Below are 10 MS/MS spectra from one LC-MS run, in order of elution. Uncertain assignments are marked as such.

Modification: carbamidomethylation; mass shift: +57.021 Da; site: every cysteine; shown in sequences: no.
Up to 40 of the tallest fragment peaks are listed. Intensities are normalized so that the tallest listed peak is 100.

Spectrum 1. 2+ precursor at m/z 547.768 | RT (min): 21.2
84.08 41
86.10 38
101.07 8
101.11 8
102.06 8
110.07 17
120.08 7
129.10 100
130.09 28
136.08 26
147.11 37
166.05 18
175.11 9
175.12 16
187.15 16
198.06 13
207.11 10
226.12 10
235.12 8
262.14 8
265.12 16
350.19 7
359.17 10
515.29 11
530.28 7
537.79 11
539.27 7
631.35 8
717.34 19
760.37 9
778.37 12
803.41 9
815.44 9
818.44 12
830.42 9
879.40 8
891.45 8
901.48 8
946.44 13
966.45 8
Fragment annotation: 166.05 is y1 +M(+15.99); 265.12 is y2 +V; 966.45 is y9; 717.34 is b7; 359.17 is b7²⁺; 830.42 is b8 +I; 102.06 is y1-CH4SO; 101.11 is a1; 84.08 is immonium K-NH3; 86.10 is immonium L/I; 110.07 is immonium H; 136.08 is immonium Y
Candidate sequences:
#1 KSYGGSHIVM(+15.99) [99%]
Formula: C47H75N13O15S
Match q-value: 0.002
Observed mass: 1093.521 Da

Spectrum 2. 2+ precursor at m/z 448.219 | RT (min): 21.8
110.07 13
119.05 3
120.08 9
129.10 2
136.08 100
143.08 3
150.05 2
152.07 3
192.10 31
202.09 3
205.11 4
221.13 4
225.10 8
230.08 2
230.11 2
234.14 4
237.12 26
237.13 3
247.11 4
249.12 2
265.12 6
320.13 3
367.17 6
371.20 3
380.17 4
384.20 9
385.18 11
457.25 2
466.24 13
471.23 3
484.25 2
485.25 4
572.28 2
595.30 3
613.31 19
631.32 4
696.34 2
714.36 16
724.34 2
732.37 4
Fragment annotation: none
Candidate sequences: unidentified
Observed mass: 894.423 Da

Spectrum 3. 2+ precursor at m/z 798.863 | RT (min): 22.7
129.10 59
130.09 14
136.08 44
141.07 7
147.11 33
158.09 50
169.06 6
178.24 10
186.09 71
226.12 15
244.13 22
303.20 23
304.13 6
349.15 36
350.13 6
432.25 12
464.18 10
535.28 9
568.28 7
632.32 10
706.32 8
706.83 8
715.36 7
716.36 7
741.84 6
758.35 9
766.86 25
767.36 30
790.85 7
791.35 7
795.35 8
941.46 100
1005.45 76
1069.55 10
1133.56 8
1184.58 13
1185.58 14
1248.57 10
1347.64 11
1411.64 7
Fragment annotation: 147.11 is y1 +K; 303.20 is y3 +GV; 432.25 is y4 +E; 632.32 is y6 +GE(+14.02); 1005.45 is y9 +PEM(+15.99); 1248.57 is y11 +DK; 1411.64 is y12 +Y; 706.32 is y12²⁺; 741.84 is y13²⁺ +A; 186.09 is b2 +NA; 349.15 is b3 +Y; 464.18 is b4 +D; 129.10 is y1-H2O; 130.09 is y1-NH3; 715.36 is y7-CH4SO; 941.46 is y9-CH4SO; 1069.55 is y10-CH4SO; 1184.58 is y11-CH4SO; 1347.64 is y12-CH4SO; 169.06 is b2-NH3; 158.09 is a2; 766.86 is precursor-CH4SO²⁺; 244.13 is internal DK; 350.13 is internal AYD; 136.08 is immonium Y; 706.83 is y12²⁺ iso1; 767.36 is precursor-CH4SO²⁺ iso1; 1185.58 is y11-CH4SO iso1
Candidate sequences:
#1 NAYDKPEM(+15.99)GE(+14.02)EGVK [75%]
#2 NAYDKPEM(+15.99)GEE(+14.02)GVK [5%]
#3 NAYDKPE(+14.02)M(+15.99)GEEGVK [5%]
Observed mass: 1595.711 Da

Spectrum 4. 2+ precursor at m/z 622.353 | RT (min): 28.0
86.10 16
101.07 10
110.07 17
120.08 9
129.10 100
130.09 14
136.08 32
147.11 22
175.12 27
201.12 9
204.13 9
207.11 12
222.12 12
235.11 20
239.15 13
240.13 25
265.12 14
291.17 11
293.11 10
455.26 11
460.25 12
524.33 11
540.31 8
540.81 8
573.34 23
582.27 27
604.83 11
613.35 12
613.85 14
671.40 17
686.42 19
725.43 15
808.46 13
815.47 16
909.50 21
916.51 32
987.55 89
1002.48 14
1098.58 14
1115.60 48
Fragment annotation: 175.12 is y1 +R; 460.25 is y4 +AE(+14.02)A; 573.34 is y5 +L; 686.42 is y6 +L; 815.47 is y7 +E; 916.51 is y8 +T; 987.55 is y9 +A; 1115.60 is y10 +Q; 1098.58 is y10-NH3; 239.15 is b2-H2O; 240.13 is b2-NH3; 613.35 is precursor-H2O²⁺; 613.85 is precursor-NH3²⁺; 86.10 is immonium L/I; 101.07 is immonium Q
Candidate sequences:
#1 KQATELLAE(+14.02)AR [85%]
Formula: C53H94N16O18
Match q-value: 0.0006
Observed mass: 1242.691 Da

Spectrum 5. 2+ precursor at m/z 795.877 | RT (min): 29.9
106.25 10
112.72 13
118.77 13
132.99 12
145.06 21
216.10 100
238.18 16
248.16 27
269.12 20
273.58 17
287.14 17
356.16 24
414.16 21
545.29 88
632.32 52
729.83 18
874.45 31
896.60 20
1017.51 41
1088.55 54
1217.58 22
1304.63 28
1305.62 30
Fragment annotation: 248.16 is y2 +TK; 545.29 is y5 +PAE; 632.32 is y6 +S; 874.45 is y8 +EL; 1017.51 is y9 +E(+14.02); 1088.55 is y10 +A; 1217.58 is y11 +E; 1304.63 is y12 +S; 145.06 is b2 +SG; 216.10 is b3 +A; 287.14 is b4 +A; 269.12 is b4-H2O; 356.16 is b5-H2O; 1305.62 is y12 iso1
Candidate sequences:
#1 SGAASEAE(+14.02)ELSPAETK [85%]
#2 SGAASEAEE(+14.02)LSPAETK [5%]
Formula: C65H107N17O29
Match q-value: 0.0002
Observed mass: 1589.739 Da

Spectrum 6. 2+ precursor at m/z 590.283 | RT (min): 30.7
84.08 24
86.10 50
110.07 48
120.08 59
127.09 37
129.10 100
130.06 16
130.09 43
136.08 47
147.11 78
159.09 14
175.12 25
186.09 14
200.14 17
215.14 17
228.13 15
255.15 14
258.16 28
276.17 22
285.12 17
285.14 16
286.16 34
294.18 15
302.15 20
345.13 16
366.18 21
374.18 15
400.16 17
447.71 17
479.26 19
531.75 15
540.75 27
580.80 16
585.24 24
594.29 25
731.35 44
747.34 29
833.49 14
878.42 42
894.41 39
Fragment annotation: 147.11 is y1 +K; 294.18 is y2 +F; 479.26 is y4 +AN; 594.29 is y5 +D; 731.35 is y6 +H; 366.18 is y6²⁺; 878.42 is y7 +F; 540.75 is y8²⁺ +W(+15.99); 302.15 is b2 +VW(+15.99); 129.10 is y1-H2O; 130.09 is y1-NH3; 531.75 is y8-H2O²⁺; 186.09 is internal AN; 285.14 is internal FH; 400.16 is internal FHD; 84.08 is immonium K-NH3; 110.07 is immonium H; 120.08 is immonium F; 159.09 is immonium W
Candidate sequences:
#1 VW(+15.99)FHDANFK [40%]
#2 VWFH(+15.99)DANFK [30%]
Observed mass: 1178.551 Da

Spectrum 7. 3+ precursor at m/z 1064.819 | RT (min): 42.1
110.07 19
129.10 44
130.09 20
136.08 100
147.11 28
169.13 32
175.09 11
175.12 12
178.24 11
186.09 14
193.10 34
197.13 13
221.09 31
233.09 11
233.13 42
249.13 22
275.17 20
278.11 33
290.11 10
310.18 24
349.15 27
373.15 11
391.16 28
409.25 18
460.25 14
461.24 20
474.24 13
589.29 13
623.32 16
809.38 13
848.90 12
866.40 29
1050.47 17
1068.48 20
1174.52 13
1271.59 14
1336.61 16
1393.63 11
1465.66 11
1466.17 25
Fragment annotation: 147.11 is y1 +K; 275.17 is y3 +GA; 461.24 is y5 +GE; 589.29 is y6 +Q; 809.38 is y8 +GY; 866.40 is y9 +G; 1068.48 is y10 +W(+15.99); 1271.59 is y23²⁺; 221.09 is b2 +GY; 129.10 is y1-H2O; 130.09 is y1-NH3; 290.11 is b3-H2O; 391.16 is b4-H2O; 193.10 is a2; 186.09 is internal QG; 278.11 is internal GGY; 349.15 is internal GYQ; 110.07 is immonium H; 136.08 is immonium Y
Candidate sequences:
#1 GYSTIEHTGFRPSFDVCGIW(+15.99)GGYQGEGAK [40%]
Observed mass: 3191.435 Da

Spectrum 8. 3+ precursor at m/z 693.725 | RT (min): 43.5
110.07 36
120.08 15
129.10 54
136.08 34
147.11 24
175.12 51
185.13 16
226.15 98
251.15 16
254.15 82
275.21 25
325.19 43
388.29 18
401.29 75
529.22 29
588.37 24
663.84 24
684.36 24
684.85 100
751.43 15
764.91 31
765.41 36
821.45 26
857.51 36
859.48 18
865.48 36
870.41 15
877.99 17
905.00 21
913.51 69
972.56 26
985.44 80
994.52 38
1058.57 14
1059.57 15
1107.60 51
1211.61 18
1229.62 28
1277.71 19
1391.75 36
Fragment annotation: 147.11 is y1 +K; 275.21 is y2 +K; 388.29 is y3 +I; 588.37 is y5 +AE; 751.43 is y6 +Y; 865.48 is y7 +N; 994.52 is y8 +E; 1107.60 is y9 +I; 1277.71 is y11 +GI; 1391.75 is y12 +N; 764.91 is y13²⁺ +H; 821.45 is y14²⁺ +I; 877.99 is y15²⁺ +I; 913.51 is y16²⁺ +A; 254.15 is b2 +(+26.02)-NL; 325.19 is b3 +A; 859.48 is b8; 972.56 is b9 +I; 129.10 is y1-H2O; 905.00 is y16-NH3²⁺; 226.15 is a2; 185.13 is internal LA; 251.15 is internal IH; 110.07 is immonium H; 136.08 is immonium Y; 765.41 is y13²⁺ iso1
Candidate sequences:
#1 (+26.02)-NLAIIHNGIIENYAEIKK [75%]
Observed mass: 2078.153 Da

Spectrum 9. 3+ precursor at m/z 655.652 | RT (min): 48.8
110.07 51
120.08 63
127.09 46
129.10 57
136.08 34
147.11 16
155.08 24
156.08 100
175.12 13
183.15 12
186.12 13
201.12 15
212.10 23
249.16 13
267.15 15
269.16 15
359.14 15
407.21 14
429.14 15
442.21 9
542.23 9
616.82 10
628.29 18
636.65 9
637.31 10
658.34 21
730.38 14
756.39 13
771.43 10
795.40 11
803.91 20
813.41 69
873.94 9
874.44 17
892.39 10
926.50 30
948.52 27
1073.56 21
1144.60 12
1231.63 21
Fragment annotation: 156.08 is y1 +H; 269.16 is y2 +L; 628.29 is y5 +EET; 756.39 is y6 +K; 813.41 is y7 +G; 407.21 is y7²⁺; 926.50 is y8 +L; 1073.56 is y9 +F; 1144.60 is y10 +A; 1231.63 is y11 +S; 730.38 is y13²⁺ +DI; 803.91 is y14²⁺ +F; 636.65 is y17³⁺ +PGM(+15.99); 155.08 is b2 +GP; 212.10 is b3 +G; 359.14 is b4 +M(+15.99); 892.39 is b9; 795.40 is y7-H2O; 442.21 is b5-CH4SO; 127.09 is a2; 186.12 is internal GK; 201.12 is internal IS; 110.07 is immonium H; 120.08 is immonium F
Candidate sequences:
#1 GPGM(+15.99)FDISAFLGKEETLH [98%]
Formula: C88H133N21O28S
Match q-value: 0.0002
Observed mass: 1963.934 Da

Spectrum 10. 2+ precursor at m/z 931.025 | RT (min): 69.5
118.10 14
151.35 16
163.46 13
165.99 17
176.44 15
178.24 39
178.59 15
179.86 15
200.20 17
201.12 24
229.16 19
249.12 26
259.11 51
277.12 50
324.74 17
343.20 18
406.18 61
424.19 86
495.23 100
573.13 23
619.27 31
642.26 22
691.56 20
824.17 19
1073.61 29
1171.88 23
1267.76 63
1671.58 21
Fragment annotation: 1267.76 is y11; 277.12 is b2 +(+26.02)-YS; 424.19 is b3 +F; 495.23 is b4 +A; 259.11 is b2-H2O; 406.18 is b3-H2O; 249.12 is a2; 201.12 is internal VT; 343.20 is internal TIQ
Candidate sequences:
#1 (+26.02)-YSFAVPLLQDLVTIQK [40%]
Observed mass: 1860.035 Da

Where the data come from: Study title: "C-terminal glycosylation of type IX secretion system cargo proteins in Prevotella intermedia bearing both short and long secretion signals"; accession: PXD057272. The sample under study is from Prevotella intermedia ATCC 25611 = DSM 20706. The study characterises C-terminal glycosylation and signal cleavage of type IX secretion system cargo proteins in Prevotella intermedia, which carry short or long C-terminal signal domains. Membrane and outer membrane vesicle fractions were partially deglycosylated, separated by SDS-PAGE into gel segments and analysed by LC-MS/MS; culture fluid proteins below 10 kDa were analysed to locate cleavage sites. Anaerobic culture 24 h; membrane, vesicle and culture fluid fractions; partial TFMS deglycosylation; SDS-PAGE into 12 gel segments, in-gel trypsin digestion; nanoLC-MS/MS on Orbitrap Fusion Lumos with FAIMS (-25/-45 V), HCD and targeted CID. Sample details: strain: ATCC 25611; medium: brain-heart infusion and tryptic soy broth with hemin, vitamin K and cysteine; time: 24 h growth. Protease: trypsin. Source instrument: Orbitrap Fusion Lumos.